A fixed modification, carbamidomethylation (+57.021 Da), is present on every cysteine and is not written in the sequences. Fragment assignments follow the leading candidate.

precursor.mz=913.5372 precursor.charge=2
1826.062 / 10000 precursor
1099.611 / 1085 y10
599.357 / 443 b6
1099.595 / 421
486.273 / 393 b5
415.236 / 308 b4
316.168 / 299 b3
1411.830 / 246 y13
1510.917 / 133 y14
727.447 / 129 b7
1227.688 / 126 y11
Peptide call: AMLVALKPSLTQADVLR
Confidence: probable, 90%
Formula: C81H144N22O23S | Precursor mass error: +5.6 ppm | Explained intensity: 97% | Bonds covered: 5 of 16 | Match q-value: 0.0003 | Stretches of unproven order: A1-L3, P8-R17

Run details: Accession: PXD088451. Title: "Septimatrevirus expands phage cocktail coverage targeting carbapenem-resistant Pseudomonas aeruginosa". Peptides were produced with trypsin as the protease. Measured on timsTOF HT.